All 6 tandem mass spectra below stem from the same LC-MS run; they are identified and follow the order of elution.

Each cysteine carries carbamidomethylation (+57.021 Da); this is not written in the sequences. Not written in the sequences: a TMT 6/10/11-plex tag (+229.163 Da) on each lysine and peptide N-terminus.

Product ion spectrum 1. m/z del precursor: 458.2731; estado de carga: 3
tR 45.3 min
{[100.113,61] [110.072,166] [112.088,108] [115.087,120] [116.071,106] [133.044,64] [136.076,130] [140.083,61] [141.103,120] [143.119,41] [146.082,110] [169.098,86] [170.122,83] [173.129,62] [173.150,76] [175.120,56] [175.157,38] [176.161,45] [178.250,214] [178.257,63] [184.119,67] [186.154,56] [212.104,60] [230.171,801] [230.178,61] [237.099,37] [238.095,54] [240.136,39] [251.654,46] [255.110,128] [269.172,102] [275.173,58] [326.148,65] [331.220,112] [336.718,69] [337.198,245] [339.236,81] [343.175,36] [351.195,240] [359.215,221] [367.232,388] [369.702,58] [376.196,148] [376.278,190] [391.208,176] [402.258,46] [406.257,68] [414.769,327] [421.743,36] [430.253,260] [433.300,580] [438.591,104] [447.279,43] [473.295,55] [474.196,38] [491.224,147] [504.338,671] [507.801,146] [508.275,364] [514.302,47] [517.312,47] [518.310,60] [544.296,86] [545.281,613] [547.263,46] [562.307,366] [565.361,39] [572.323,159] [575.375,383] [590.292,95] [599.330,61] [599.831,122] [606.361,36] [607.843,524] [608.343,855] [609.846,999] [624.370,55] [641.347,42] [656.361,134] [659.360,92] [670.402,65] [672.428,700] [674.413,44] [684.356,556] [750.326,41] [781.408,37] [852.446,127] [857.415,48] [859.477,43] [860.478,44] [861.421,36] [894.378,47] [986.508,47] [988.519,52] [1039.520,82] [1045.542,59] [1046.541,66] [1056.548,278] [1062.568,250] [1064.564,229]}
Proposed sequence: EADRPAAGK (99%)
Peak identities: 112.088 is imm. R-NH3 | 230.171 is intact tag | 240.136 is internal PAA | 331.220 is a1 | 336.718 is y5(2+) | 343.175 is internal ADR | 351.195 is b4(2+) | 359.215 is b1 | 376.278 is y1 | 391.208 is b5-NH3(2+) | 402.258 is a2 | 406.257 is y6-NH3(2+) | 414.769 is y6(2+) | 430.253 is b2 | 433.300 is y2 | 504.338 is y3 | 507.801 is y8(2+) | 545.281 is b3 | 575.375 is y4 | 672.428 is y5 | 684.356 is b4-NH3 | 781.408 is b5-NH3 | 852.446 is b6-NH3

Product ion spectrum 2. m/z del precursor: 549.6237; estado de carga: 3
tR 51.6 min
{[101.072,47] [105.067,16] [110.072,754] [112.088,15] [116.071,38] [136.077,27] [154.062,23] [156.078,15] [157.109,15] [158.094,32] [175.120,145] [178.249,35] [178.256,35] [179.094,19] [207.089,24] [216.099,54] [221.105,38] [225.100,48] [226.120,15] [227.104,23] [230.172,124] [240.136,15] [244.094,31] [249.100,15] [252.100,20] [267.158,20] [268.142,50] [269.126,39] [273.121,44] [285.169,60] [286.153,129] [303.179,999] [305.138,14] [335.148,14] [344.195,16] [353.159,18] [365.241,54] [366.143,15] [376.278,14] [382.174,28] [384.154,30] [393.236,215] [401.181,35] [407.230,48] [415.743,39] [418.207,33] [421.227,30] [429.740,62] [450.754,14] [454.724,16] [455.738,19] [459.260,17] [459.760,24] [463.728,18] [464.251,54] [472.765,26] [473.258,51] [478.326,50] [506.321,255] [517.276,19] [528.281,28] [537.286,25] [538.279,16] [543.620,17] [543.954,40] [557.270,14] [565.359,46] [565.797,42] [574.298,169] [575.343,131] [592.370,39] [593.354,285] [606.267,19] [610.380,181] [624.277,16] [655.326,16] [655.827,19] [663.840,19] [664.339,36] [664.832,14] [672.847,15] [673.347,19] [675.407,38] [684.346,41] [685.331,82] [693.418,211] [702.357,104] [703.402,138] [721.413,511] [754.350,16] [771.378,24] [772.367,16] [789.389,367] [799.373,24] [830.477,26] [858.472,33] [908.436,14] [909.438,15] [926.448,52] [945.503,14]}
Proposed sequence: YLSQHSQGVDQR (99%)
Peak identities: 101.072 is imm. Q | 110.072 is imm. H | 112.088 is imm. R-NH3 | 136.077 is imm. Y | 157.109 is y1-H2O | 158.094 is y1-NH3 | 175.120 is y1 | 207.089 is internal HS-H2O | 216.099 is internal SQ | 225.100 is internal HS | 230.172 is intact tag | 244.094 is internal DQ | 273.121 is internal SQG | 285.169 is y2-H2O | 286.153 is y2-NH3 | 303.179 is y2 | 335.148 is internal SQH-H2O | 353.159 is internal SQH | 365.241 is a1 | 393.236 is b1 | 401.181 is y3-NH3 | 418.207 is y3 | 421.227 is b5-NH3(2+) | 429.740 is b5(2+) | 454.724 is y8-H2O(2+) | 463.728 is y8(2+) | 464.251 is b6-H2O(2+) | 473.258 is b6(2+) | 478.326 is a2 | 506.321 is b2 | 517.276 is y4 | 528.281 is b7-H2O(2+) | 537.286 is b7(2+) | 543.620 is parent-H2O(3+) | 557.270 is y5-NH3 | 565.359 is a3 | 565.797 is b8(2+) | 574.298 is y5 | 575.343 is b3-H2O | 593.354 is b3 | 663.840 is b10-H2O(2+) | 664.339 is b10-NH3(2+) | 672.847 is b10(2+) | 673.347 is b10(2+) 13C | 684.346 is y6-H2O | 685.331 is y6-NH3 | 693.418 is a4 | 702.357 is y6 | 703.402 is b4-H2O | 721.413 is b4 | 771.378 is y7-H2O | 772.367 is y7-NH3 | 789.389 is y7 | 830.477 is a5 | 858.472 is b5 | 908.436 is y8-H2O | 909.438 is y8-H2O 13C | 926.448 is y8 | 945.503 is b6

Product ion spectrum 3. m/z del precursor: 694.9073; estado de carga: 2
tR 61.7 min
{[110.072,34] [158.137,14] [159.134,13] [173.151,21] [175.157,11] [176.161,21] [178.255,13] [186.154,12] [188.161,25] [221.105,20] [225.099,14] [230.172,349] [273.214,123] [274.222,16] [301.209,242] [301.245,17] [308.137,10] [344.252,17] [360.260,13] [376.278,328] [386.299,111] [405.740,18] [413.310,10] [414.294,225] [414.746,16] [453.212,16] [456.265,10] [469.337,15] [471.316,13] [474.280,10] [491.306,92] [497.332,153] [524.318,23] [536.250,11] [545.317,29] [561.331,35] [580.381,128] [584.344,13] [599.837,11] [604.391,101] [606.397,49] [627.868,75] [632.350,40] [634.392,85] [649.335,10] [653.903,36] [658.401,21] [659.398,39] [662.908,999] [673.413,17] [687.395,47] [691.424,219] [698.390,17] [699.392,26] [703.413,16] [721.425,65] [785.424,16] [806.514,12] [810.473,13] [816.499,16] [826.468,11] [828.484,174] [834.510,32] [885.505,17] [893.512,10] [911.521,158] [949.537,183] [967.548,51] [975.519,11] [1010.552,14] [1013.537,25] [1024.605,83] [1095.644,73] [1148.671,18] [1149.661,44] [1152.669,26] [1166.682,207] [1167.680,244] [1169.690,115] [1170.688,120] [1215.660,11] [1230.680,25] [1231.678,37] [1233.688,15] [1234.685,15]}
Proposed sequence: ALM(+15.99)HSLDK (99%)
Peak identities: 110.072 is imm. H | 230.172 is intact tag | 273.214 is a1 | 301.209 is b1 | 376.278 is y1 | 386.299 is a2 | 405.740 is y5-H2O(2+) | 414.294 is b2 | 414.746 is y5(2+) | 453.212 is internal HSLD | 474.280 is y2-NH3 | 491.306 is y2 | 497.332 is b3-CH4SO | 561.331 is b3 | 604.391 is y3 | 634.392 is b4-CH4SO | 662.908 is parent-CH4SO(2+) | 673.413 is y4-H2O | 691.424 is y4 | 698.390 is b4 | 721.425 is b5-CH4SO | 785.424 is b5 | 810.473 is y5-H2O | 828.484 is y5 | 834.510 is b6-CH4SO | 911.521 is y6-CH4SO | 949.537 is b7-CH4SO | 975.519 is y6 | 1013.537 is b7 | 1024.605 is y7-CH4SO

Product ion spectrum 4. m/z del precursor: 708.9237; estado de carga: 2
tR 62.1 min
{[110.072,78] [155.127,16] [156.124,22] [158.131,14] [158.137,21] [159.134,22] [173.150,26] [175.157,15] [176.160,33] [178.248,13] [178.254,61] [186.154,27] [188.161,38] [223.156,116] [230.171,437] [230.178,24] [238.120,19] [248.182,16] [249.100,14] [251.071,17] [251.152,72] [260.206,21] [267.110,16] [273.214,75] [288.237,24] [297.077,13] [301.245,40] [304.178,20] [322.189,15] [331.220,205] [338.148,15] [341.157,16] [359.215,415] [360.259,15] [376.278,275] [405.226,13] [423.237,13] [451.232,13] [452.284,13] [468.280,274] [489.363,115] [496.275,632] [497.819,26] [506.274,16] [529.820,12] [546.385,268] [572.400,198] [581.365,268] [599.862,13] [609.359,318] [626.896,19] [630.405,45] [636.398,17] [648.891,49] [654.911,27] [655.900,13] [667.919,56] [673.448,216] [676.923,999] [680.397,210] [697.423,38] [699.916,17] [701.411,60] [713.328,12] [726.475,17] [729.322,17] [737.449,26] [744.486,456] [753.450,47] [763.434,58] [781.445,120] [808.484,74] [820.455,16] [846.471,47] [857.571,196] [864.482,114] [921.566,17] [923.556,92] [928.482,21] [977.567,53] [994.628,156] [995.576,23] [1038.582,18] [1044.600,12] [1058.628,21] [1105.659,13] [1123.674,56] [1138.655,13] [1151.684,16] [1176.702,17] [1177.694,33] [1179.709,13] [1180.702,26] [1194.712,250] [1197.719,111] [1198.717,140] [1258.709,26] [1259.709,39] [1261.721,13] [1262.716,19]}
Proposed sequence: EHIATM(+15.99)IK (99%)
Peak identities: 110.072 is imm. H | 230.171 is intact tag | 322.189 is internal HIA | 331.220 is a1 | 359.215 is b1 | 376.278 is y1 | 423.237 is internal HIAT | 452.284 is y6-H2O(2+) | 468.280 is a2 | 489.363 is y2 | 496.275 is b2 | 497.819 is y7-CH4SO(2+) | 529.820 is y7(2+) | 572.400 is y3-CH4SO | 581.365 is a3 | 609.359 is b3 | 636.398 is y3 | 673.448 is y4-CH4SO | 676.923 is parent-CH4SO(2+) | 680.397 is b4 | 699.916 is parent-H2O(2+) | 737.449 is y4 | 744.486 is y5-CH4SO | 753.450 is a5 | 763.434 is b5-H2O | 781.445 is b5 | 808.484 is y5 | 857.571 is y6-CH4SO | 864.482 is b6-CH4SO | 921.566 is y6 | 928.482 is b6 | 977.567 is b7-CH4SO | 994.628 is y7-CH4SO | 1058.628 is y7

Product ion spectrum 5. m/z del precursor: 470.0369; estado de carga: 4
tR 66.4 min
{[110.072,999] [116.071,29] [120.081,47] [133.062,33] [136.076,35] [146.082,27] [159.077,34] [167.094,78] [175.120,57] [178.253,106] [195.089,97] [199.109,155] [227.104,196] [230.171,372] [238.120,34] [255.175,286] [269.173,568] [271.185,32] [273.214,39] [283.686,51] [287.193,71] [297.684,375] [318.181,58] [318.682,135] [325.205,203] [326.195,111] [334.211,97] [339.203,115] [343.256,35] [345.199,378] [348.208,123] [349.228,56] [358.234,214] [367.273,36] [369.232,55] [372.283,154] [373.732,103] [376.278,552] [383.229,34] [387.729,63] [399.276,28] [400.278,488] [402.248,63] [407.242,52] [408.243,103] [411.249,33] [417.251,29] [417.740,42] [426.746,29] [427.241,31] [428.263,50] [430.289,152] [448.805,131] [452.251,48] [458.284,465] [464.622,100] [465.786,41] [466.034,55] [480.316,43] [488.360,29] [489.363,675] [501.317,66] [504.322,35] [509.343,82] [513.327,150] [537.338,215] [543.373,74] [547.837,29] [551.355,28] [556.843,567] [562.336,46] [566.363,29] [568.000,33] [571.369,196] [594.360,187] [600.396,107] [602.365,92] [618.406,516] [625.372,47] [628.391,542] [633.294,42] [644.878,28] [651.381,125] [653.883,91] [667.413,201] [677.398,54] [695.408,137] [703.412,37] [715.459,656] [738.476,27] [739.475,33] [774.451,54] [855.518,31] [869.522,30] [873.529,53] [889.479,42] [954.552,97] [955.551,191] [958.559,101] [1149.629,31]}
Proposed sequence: DLIGHSEYKK (99%)
Peak identities: 110.072 is imm. H | 136.076 is imm. Y | 230.171 is intact tag | 345.199 is b1 | 367.273 is y2(2+) | 376.278 is y1 | 383.229 is b5(2+) | 417.251 is y6(3+) | 417.740 is b6-H2O(2+) | 426.746 is b6(2+) | 430.289 is a2 | 448.805 is y3(2+) | 458.284 is b2 | 504.322 is y4-H2O(2+) | 513.327 is y4(2+) | 543.373 is a3 | 547.837 is y5-H2O(2+) | 556.843 is y5(2+) | 571.369 is b3 | 600.396 is a4 | 625.372 is y6(2+) | 628.391 is b4 | 644.878 is y7-H2O(2+) | 653.883 is y7(2+)

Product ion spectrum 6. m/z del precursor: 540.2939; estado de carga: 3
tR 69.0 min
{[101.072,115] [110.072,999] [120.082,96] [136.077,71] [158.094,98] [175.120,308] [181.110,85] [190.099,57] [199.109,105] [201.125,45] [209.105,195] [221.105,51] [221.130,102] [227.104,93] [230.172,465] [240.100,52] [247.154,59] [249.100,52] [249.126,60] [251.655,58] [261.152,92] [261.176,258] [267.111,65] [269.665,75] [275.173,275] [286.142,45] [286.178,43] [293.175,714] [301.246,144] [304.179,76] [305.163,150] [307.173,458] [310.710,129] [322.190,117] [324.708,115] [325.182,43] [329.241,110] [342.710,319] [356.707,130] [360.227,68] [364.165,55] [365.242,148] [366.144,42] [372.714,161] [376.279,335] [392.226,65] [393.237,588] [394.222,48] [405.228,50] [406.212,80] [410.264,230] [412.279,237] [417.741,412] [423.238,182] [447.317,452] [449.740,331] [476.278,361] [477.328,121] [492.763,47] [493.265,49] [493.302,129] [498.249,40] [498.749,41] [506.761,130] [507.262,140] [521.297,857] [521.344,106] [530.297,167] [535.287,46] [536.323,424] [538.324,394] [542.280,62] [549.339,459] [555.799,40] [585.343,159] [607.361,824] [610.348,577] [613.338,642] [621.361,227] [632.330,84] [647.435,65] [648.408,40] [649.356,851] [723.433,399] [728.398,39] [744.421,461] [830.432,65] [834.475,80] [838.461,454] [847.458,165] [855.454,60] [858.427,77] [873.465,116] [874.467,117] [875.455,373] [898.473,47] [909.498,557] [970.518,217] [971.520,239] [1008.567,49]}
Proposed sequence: YQQPEHALTFR (99%)
Peak identities: 101.072 is imm. Q | 110.072 is imm. H | 120.082 is imm. F | 136.077 is imm. Y | 158.094 is y1-NH3 | 175.120 is y1 | 230.172 is intact tag | 286.178 is internal ALT | 304.179 is y2-H2O | 305.163 is y2-NH3 | 322.190 is y2 | 364.165 is internal PEH | 365.242 is a1 | 372.714 is y6(2+) | 393.237 is b1 | 405.228 is y3-H2O | 406.212 is y3-NH3 | 423.238 is y3 | 493.302 is a2 | 498.249 is b6-NH3(2+) | 498.749 is b6-NH3(2+) 13C | 506.761 is b6(2+) | 507.262 is b6(2+) 13C | 521.297 is b2 | 536.323 is y4 | 542.280 is b7(2+) | 607.361 is y5 | 621.361 is a3 | 632.330 is b3-NH3 | 649.356 is b3 | 728.398 is b4-H2O | 744.421 is y6 | 847.458 is a5 | 855.454 is y7-H2O | 858.427 is b5-NH3 | 873.465 is y7 | 874.467 is y7 13C | 875.455 is b5 | 970.518 is y8 | 971.520 is y8 13C

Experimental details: Origin (species): Desulfitobacterium hafniense DCB-2. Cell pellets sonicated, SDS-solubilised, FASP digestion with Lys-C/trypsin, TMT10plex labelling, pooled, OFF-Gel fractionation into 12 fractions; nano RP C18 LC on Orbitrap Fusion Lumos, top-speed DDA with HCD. Sample conditions: strain: DCB-2; material: cells; extract: OFF-Gel peptide fraction; fraction: 09. enzyme=trypsin. These are HCD spectra acquired on Orbitrap Fusion Lumos.